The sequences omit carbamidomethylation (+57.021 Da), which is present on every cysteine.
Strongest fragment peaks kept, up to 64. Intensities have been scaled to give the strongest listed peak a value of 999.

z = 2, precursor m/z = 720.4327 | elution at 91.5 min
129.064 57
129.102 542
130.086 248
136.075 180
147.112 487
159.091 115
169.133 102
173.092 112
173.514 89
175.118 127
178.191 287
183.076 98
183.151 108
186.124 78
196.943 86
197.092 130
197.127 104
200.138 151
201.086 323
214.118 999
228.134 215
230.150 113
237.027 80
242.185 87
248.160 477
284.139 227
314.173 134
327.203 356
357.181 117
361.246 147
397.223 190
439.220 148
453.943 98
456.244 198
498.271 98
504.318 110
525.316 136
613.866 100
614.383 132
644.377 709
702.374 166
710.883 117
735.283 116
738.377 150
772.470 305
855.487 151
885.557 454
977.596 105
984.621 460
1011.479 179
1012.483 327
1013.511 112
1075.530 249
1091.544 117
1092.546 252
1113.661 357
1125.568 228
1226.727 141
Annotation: [(147.112, "y(1) +K"), (248.160, "y(2) +T"), (361.246, "y(3) +I"), (644.377, "y(5) +PW"), (772.470, "y(6) +K"), (885.557, "y(7) +I"), (984.621, "y(8) +V"), (1113.661, "y(9) +E"), (214.118, "b(2) +VN"), (327.203, "b(3) +L"), (456.244, "b(4) +E"), (129.102, "y(1)-18"), (130.086, "y(1)-17"), (230.150, "y(2)-18"), (197.092, "b(2)-17"), (439.220, "b(4)-17"), (186.124, "a(2)"), (200.138, "internal-NL-28"), (228.134, "internal-NL"), (242.185, "internal-IK"), (284.139, "internal-PW"), (397.223, "internal-PWI"), (498.271, "internal-PWIT"), (525.316, "internal-IKPW"), (159.091, "imm(W)")]
Proposed sequence: VNLEVIKPWITK
Certainty: 99%
Next best: none found
Formula: C69H114N16O17; Theoretical neutral mass: 1438.8548 Da; Error: -2.7 ppm; Explained intensity: 60%; Bond coverage: 9 of 11; Stretches of unproven order: V1-N2, P8-W9

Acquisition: Origin (species): Homo sapiens. Sample conditions: material: retinal pigment epithelium, organelle-enriched fraction; clinical group: no AMD (Minnesota Grading System stage 1). The digestion used trypsin. MS/MS acquired on Orbitrap Fusion Lumos.